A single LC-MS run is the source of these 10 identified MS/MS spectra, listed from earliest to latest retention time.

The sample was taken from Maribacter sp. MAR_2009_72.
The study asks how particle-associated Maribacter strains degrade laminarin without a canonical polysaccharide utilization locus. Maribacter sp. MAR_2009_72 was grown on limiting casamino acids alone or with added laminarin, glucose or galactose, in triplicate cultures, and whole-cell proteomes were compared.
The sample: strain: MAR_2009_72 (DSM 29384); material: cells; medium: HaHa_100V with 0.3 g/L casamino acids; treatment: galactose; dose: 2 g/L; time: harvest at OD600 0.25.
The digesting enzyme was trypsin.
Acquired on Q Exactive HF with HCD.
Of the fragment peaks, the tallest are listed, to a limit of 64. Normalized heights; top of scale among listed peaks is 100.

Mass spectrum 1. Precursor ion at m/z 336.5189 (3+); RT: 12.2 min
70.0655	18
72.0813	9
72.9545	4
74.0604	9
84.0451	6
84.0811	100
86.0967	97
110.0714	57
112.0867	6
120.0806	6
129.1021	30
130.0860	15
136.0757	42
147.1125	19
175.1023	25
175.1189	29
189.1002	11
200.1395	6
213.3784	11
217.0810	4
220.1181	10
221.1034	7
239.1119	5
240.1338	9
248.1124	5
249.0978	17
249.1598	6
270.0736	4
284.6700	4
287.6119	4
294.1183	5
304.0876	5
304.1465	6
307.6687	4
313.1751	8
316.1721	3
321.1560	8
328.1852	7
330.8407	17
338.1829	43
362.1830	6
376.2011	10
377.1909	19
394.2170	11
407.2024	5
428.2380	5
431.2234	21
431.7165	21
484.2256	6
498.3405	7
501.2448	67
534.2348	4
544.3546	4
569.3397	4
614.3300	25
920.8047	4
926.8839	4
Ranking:
#1 KQHLYYR [99%]
Mods: none; Monoisotopic mass: 1006.5348 Da; Residues whose order the peaks leave open: K1-Q2
Fragment matches:
| m/z | ion |
|---|---|
| 175.1189 | y1 +R |
| 338.1829 | y2 +Y |
| 501.2448 | y3 +Y |
| 614.3300 | y4 +L |
| 307.6687 | y4^2 |
| 376.2011 | y5^2 +H |
| 394.2170 | b3 +KQH |
| 321.1560 | y2-NH3 |
| 431.7165 | y6-NH3^2 |
| 240.1338 | b2-NH3 |
| 120.0806 | b2-H2O^2 |
| 377.1909 | b3-NH3 |
| 189.1002 | b3-NH3^2 |
| 330.8407 | prec-NH3^3 |
| 84.0451 | immonium Q-NH3 |
| 84.0811 | immonium K-NH3 |
| 86.0967 | immonium L/I |
| 110.0714 | immonium H |
| 112.0867 | immonium R-NH3 |
| 136.0757 | immonium Y |

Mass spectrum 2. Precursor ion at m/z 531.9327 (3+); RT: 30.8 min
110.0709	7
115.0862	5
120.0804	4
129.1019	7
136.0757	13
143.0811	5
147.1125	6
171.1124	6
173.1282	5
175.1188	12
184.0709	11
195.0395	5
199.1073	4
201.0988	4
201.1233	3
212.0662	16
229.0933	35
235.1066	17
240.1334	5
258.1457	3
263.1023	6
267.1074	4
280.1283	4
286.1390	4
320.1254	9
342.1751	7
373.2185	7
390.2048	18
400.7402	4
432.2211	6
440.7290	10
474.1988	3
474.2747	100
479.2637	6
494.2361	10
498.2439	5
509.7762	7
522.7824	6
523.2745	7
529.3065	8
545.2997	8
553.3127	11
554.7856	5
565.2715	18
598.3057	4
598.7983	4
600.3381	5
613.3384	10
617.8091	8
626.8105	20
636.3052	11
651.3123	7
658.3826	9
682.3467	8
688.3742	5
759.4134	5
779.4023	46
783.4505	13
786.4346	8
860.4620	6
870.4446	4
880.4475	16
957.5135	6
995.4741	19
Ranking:
#1 NNIGSIDTPEYSRK [99%]
Mods: none; Monoisotopic mass: 1592.7794 Da; Residues whose order the peaks leave open: Y11-R13
Fragment matches:
| m/z | ion |
|---|---|
| 147.1125 | y1 +K |
| 553.3127 | y4 +YSR |
| 682.3467 | y5 +E |
| 779.4023 | y6 +P |
| 390.2048 | y6^2 |
| 880.4475 | y7 +T |
| 440.7290 | y7^2 |
| 995.4741 | y8 +D |
| 498.2439 | y8^2 |
| 554.7856 | y9^2 +I |
| 598.3057 | y10^2 +S |
| 626.8105 | y11^2 +G |
| 229.0933 | b2 +NN |
| 342.1751 | b3 +I |
| 129.1019 | y1-H2O |
| 373.2185 | y3-NH3 |
| 432.2211 | y7-NH3^2 |
| 617.8091 | y11-H2O^2 |
| 212.0662 | b2-NH3 |
| 201.0988 | a2 |
| 240.1334 | internal-IGS-H2O |
| 258.1457 | internal-IGS |
| 136.0757 | immonium Y |

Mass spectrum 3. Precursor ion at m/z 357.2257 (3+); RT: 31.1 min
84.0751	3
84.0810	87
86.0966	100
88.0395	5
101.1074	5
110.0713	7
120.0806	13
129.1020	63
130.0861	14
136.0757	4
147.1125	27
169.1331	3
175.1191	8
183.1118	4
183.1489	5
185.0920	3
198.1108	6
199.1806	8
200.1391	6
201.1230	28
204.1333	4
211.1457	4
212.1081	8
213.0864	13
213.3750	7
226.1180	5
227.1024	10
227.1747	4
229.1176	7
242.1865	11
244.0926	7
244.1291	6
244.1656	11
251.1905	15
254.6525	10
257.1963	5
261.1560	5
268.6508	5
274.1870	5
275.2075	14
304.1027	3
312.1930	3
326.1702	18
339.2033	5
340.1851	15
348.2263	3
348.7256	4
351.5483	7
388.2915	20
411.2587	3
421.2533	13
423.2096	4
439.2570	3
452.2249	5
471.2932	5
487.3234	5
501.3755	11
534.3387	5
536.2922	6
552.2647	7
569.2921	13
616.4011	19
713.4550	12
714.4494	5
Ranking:
#1 KDIPDLLKK [99%]
Mods: none; Monoisotopic mass: 1068.6543 Da; Residues whose order the peaks leave open: K1-D2
Fragment matches:
| m/z | ion |
|---|---|
| 147.1125 | y1 +K |
| 275.2075 | y2 +K |
| 388.2915 | y3 +L |
| 501.3755 | y4 +L |
| 251.1905 | y4^2 |
| 616.4011 | y5 +D |
| 713.4550 | y6 +P |
| 244.1291 | b2 +KD |
| 569.2921 | b5 +IPD |
| 129.1020 | y1-H2O |
| 130.0861 | y1-NH3 |
| 257.1963 | y2-H2O |
| 348.2263 | y6-H2O^2 |
| 226.1180 | b2-H2O |
| 227.1024 | b2-NH3 |
| 339.2033 | b3-H2O |
| 340.1851 | b3-NH3 |
| 552.2647 | b5-NH3 |
| 101.1074 | a1 |
| 351.5483 | prec-NH3^3 |
| 183.1489 | internal-IP-CO |
| 185.0920 | internal-PD-CO |
| 199.1806 | internal-LL-CO |
| 201.1230 | internal-DI-CO |
| 211.1457 | internal-IP |
| 213.0864 | internal-PD |
| 227.1747 | internal-LL |
| 229.1176 | internal-DI |
| 242.1865 | internal-LK |
| 326.1702 | internal-DIP |
| 439.2570 | internal-IPDL |
| 84.0810 | immonium K-NH3 |
| 86.0966 | immonium L/I |
| 88.0395 | immonium D |

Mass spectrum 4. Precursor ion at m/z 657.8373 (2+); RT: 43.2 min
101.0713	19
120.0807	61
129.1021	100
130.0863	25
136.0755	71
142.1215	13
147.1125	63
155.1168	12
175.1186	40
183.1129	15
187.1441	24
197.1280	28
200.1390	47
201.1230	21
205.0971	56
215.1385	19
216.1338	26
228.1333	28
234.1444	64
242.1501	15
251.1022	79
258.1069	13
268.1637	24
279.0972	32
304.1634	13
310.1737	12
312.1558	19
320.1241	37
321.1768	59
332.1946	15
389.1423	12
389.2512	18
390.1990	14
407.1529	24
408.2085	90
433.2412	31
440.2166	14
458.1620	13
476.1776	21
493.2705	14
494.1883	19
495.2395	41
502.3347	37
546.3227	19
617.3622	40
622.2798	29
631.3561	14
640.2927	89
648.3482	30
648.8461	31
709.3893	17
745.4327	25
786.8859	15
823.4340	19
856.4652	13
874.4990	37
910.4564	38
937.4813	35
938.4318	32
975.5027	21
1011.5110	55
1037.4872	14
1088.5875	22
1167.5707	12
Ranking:
#1 FGVTSNYLTNAK [99%]
Mods: none; Monoisotopic mass: 1313.6616 Da; Residues whose order the peaks leave open: F1-G2, N10-A11
Fragment matches:
| m/z | ion |
|---|---|
| 147.1125 | y1 +K |
| 332.1946 | y3 +NA |
| 433.2412 | y4 +T |
| 546.3227 | y5 +L |
| 709.3893 | y6 +Y |
| 823.4340 | y7 +N |
| 910.4564 | y8 +S |
| 1011.5110 | y9 +T |
| 205.0971 | b2 +FG |
| 304.1634 | b3 +V |
| 129.1021 | y1-H2O |
| 130.0863 | y1-NH3 |
| 200.1390 | y2-H2O |
| 201.1230 | y2-NH3 |
| 120.0807 | immonium F |
| 136.0755 | immonium Y |

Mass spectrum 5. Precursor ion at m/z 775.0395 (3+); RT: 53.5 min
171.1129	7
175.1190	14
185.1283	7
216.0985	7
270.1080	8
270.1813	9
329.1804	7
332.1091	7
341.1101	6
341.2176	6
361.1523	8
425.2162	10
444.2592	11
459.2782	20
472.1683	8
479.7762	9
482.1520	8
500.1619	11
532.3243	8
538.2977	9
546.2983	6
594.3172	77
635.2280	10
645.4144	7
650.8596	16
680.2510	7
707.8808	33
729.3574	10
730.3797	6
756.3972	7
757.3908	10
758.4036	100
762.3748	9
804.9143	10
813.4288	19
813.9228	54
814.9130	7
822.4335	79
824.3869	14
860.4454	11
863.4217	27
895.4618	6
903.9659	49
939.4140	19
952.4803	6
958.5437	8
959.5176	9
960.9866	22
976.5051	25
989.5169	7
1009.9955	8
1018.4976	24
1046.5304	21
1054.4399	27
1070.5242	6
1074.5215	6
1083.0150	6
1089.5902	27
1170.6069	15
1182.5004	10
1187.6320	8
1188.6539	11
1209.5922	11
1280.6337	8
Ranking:
#1 ASEDNYQTNIPGIFAAGDQRR [99%]
Mods: none; Monoisotopic mass: 2322.0989 Da; Residues whose order the peaks leave open: A1-S2, P11-D18, Q19-R20
Fragment matches:
| m/z | ion |
|---|---|
| 175.1190 | y1 +R |
| 459.2782 | y3 +QR |
| 1187.6320 | y11 |
| 594.3172 | y11^2 |
| 650.8596 | y12^2 +I |
| 707.8808 | y13^2 +N |
| 758.4036 | y14^2 +T |
| 822.4335 | y15^2 +Q |
| 903.9659 | y16^2 +Y |
| 960.9866 | y17^2 +N |
| 1018.4976 | y18^2 +D |
| 1083.0150 | y19^2 +E |
| 680.2510 | b6 |
| 1170.6069 | y11-NH3 |
| 813.4288 | y15-H2O^2 |
| 813.9228 | y15-NH3^2 |
| 952.4803 | y17-NH3^2 |
| 1009.9955 | y18-NH3^2 |
| 270.1080 | b3-H2O |
| 500.1619 | b5-NH3 |
| 171.1129 | internal-GI |
| 216.0985 | internal-TN |
| 329.1804 | internal-TNI |
| 332.1091 | internal-SED |

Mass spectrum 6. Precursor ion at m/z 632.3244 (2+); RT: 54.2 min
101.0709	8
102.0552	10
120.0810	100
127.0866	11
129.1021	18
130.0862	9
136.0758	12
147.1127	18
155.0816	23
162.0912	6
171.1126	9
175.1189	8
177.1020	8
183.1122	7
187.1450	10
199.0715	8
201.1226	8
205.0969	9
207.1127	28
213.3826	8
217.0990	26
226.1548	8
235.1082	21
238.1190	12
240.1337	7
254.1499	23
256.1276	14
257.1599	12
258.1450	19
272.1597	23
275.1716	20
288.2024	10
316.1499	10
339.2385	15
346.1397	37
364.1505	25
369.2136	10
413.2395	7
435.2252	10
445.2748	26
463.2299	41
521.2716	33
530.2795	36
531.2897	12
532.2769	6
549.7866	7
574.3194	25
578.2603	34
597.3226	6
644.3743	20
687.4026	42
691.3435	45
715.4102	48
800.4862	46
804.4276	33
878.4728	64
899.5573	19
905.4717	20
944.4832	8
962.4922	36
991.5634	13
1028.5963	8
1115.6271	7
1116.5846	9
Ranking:
#1 FGPGTLIDGMQK [99%]
Mods: none; Monoisotopic mass: 1262.6329 Da; Residues whose order the peaks leave open: F1-G2, G9-M10
Fragment matches:
| m/z | ion |
|---|---|
| 147.1127 | y1 +K |
| 275.1716 | y2 +Q |
| 463.2299 | y4 +GM |
| 578.2603 | y5 +D |
| 691.3435 | y6 +I |
| 804.4276 | y7 +L |
| 905.4717 | y8 +T |
| 962.4922 | y9 +G |
| 530.2795 | y10^2 +P |
| 205.0969 | b2 +FG |
| 129.1021 | y1-H2O |
| 130.0862 | y1-NH3 |
| 257.1599 | y2-H2O |
| 258.1450 | y2-NH3 |
| 944.4832 | y9-H2O |
| 521.2716 | y10-H2O^2 |
| 549.7866 | y11-H2O^2 |
| 177.1020 | a2 |
| 238.1190 | internal-PGT-H2O |
| 254.1499 | internal-GTL-H2O |
| 256.1276 | internal-PGT |
| 272.1597 | internal-GTL |
| 369.2136 | internal-PGTL |
| 597.3226 | internal-PGTLID |
| 101.0709 | immonium Q |
| 120.0810 | immonium F |
Probably co-isolated: FSEVIIEGLQK, charge 2, m/z 631.85; its peaks: b2 235.1082, b3 364.1505, y4 445.2748, y5 574.3194, y6 687.4026, y7 800.4862, y8 899.5573, y9 1028.5963, y10 1115.6271

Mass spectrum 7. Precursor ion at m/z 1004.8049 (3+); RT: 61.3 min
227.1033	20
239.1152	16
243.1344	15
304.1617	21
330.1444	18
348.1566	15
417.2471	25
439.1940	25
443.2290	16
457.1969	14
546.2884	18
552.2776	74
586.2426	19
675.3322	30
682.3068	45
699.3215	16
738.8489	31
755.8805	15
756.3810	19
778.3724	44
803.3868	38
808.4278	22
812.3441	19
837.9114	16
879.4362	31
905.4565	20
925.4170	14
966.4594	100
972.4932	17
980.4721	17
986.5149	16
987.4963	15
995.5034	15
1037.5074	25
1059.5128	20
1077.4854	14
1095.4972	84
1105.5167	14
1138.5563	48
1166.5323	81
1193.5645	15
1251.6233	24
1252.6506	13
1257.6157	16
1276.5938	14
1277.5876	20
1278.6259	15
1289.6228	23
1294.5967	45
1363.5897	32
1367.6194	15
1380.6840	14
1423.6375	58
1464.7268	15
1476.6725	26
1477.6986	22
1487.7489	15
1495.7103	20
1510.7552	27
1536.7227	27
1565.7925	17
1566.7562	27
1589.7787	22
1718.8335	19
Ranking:
#1 THEALPEPTEEELLEQAEYQEELER [99%]
Mods: none; Monoisotopic mass: 3011.3884 Da; Residues whose order the peaks leave open: T1-H2, E3-A4, P6-E7, P8-E10, E24-R25
Fragment matches:
| m/z | ion |
|---|---|
| 304.1617 | y2 +ER |
| 417.2471 | y3 +L |
| 546.2884 | y4 +E |
| 675.3322 | y5 +E |
| 803.3868 | y6 +Q |
| 966.4594 | y7 +Y |
| 1095.4972 | y8 +E |
| 1166.5323 | y9 +A |
| 1294.5967 | y10 +Q |
| 1423.6375 | y11 +E |
| 1536.7227 | y12 +L |
| 239.1152 | b2 +TH |
| 439.1940 | b4 +EA |
| 552.2776 | b5 +L |
| 778.3724 | b7 +PE |
| 1105.5167 | b10 +PTE |
| 1363.5897 | b12 +EE |
| 682.3068 | b12^2 |
| 1476.6725 | b13 +L |
| 738.8489 | b13^2 |
| 1589.7787 | b14 +L |
| 1718.8335 | b15 +E |
| 1077.4854 | y8-H2O |
| 1276.5938 | y10-H2O |
| 227.1033 | internal-PE |
| 243.1344 | internal-EL |
| 457.1969 | internal-EPTE |
| 699.3215 | internal-PTEEEL |
| 1277.5876 | y10-H2O+i |

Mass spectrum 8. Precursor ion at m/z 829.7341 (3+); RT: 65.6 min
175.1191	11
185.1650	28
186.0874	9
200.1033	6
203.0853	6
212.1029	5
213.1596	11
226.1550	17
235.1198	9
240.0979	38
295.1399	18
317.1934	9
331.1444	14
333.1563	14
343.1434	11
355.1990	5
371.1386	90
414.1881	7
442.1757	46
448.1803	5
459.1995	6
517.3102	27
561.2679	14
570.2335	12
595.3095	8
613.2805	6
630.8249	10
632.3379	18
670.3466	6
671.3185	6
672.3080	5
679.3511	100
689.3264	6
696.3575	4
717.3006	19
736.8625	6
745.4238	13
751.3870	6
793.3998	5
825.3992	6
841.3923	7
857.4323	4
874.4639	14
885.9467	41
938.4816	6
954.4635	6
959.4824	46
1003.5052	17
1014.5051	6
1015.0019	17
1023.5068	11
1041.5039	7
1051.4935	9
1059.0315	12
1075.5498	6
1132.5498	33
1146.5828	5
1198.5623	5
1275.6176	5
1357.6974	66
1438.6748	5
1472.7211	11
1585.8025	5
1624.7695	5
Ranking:
#1 [Gln->pyro-Glu]-QQMAQFGQLDPKEEELDSIAAR [99%]
Mods: cyclisation to pyroglutamate on the N-terminus; Monoisotopic mass: 2486.1748 Da; Residues whose order the peaks leave open: Q1-Q2, S18-I19
Fragment matches:
| m/z | ion |
|---|---|
| 175.1191 | y1 +R |
| 317.1934 | y3 +AA |
| 517.3102 | y5 +SI |
| 632.3379 | y6 +D |
| 745.4238 | y7 +L |
| 874.4639 | y8 +E |
| 1003.5052 | y9 +E |
| 1132.5498 | y10 +E |
| 630.8249 | y11^2 +K |
| 1357.6974 | y12 +P |
| 679.3511 | y12^2 |
| 1472.7211 | y13 +D |
| 736.8625 | y13^2 |
| 1585.8025 | y14 +L |
| 793.3998 | y14^2 |
| 857.4323 | y15^2 +Q |
| 885.9467 | y16^2 +G |
| 959.4824 | y17^2 +F |
| 1023.5068 | y18^2 +Q |
| 1059.0315 | y19^2 +A |
| 240.0979 | b2 +[Gln->pyro-Glu]-QQ |
| 371.1386 | b3 +M |
| 442.1757 | b4 +A |
| 570.2335 | b5 +Q |
| 717.3006 | b6 +F |
| 670.3466 | y12-H2O^2 |
| 1014.5051 | y18-H2O^2 |
| 1015.0019 | y18-NH3^2 |
| 212.1029 | a2 |
| 343.1434 | a3 |
| 186.0874 | internal-GQ |
| 200.1033 | internal-AQ |
| 203.0853 | internal-MA |
| 226.1550 | internal-PK |
| 331.1444 | internal-QMA |
| 333.1563 | internal-QFG |
| 355.1990 | internal-PKE |
| 459.1995 | internal-QMAQ |
| 613.2805 | internal-PKEEE |

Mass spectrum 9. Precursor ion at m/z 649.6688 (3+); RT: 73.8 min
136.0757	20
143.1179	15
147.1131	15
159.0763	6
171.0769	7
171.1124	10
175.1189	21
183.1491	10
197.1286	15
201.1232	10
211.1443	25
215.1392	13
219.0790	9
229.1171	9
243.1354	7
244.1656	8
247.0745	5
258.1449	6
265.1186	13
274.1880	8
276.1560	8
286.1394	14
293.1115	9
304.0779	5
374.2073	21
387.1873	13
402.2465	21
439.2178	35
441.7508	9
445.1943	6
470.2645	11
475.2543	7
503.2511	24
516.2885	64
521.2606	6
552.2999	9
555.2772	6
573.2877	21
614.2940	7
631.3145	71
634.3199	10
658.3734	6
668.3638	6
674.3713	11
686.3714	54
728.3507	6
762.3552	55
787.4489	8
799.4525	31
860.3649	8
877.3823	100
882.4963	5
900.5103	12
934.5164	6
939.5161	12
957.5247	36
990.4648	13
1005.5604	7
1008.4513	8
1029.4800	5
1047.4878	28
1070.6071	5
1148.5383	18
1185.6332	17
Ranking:
#1 KSIEDILTGLDMDNGAVR [99%]
Mods: none; Monoisotopic mass: 1945.9779 Da; Residues whose order the peaks leave open: K1-D5, G15-A16
Fragment matches:
| m/z | ion |
|---|---|
| 175.1189 | y1 +R |
| 274.1880 | y2 +V |
| 402.2465 | y4 +GA |
| 516.2885 | y5 +N |
| 631.3145 | y6 +D |
| 762.3552 | y7 +M |
| 877.3823 | y8 +D |
| 990.4648 | y9 +L |
| 1047.4878 | y10 +G |
| 1148.5383 | y11 +T |
| 573.2877 | b5 |
| 686.3714 | b6 +I |
| 799.4525 | b7 +L |
| 900.5103 | b8 +T |
| 957.5247 | b9 +G |
| 1070.6071 | b10 +L |
| 1185.6332 | b11 +D |
| 614.2940 | y6-NH3 |
| 1029.4800 | y10-H2O |
| 555.2772 | b5-H2O |
| 668.3638 | b6-H2O |
| 882.4963 | b8-H2O |
| 441.7508 | b8-H2O^2 |
| 939.5161 | b9-H2O |
| 470.2645 | b9-H2O^2 |
| 658.3734 | a6 |
| 143.1179 | internal-GL-CO |
| 159.0763 | internal-TG |
| 171.1124 | internal-GL |
| 197.1286 | internal-LT-H2O |
| 201.1232 | internal-SI |
| 215.1392 | internal-LT |
| 219.0790 | internal-DM-CO |
| 229.1171 | internal-DI |
| 243.1354 | internal-IE |
| 247.0745 | internal-DM |
| 286.1394 | internal-GLD |
| 387.1873 | internal-TGLD |
| 445.1943 | internal-SIED |

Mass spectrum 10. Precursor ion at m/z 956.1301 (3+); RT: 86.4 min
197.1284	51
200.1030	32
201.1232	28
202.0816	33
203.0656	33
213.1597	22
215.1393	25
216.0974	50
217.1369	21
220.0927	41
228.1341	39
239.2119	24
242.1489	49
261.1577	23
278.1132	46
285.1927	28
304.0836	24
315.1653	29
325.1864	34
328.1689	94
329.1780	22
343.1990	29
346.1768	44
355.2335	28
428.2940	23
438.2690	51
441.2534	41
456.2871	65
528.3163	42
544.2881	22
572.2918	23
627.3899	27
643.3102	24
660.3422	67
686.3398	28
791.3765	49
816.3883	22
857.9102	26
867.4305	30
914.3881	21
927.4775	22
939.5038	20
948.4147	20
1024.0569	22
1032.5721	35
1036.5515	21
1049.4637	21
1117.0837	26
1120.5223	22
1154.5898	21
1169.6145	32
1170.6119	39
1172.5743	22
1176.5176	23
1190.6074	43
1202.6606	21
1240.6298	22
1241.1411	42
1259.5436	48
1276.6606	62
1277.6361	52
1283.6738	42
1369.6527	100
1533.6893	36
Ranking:
#1 AGILTPTDGLDEGEYVTMLVMPVMLNS [90%]
Mods: none; Monoisotopic mass: 2865.3850 Da; Residues whose order the peaks leave open: A1-I3, P6-L10, D11-G13, Y15-V20, P22-L25, N26-S27
Fragment matches:
| m/z | ion |
|---|---|
| 220.0927 | y2 +NS |
| 660.3422 | y6 |
| 791.3765 | y7 +M |
| 242.1489 | b3 +AGI |
| 355.2335 | b4 +L |
| 456.2871 | b5 +T |
| 939.5038 | b10 |
| 1240.6298 | b13 +DEG |
| 1369.6527 | b14 +E |
| 202.0816 | y2-H2O |
| 203.0656 | y2-NH3 |
| 315.1653 | y3-H2O |
| 643.3102 | y6-NH3 |
| 438.2690 | b5-H2O |
| 1036.5515 | b11-H2O |
| 328.1689 | internal-VMP |
| 346.1768 | internal-TML |
| 441.2534 | internal-LVMP |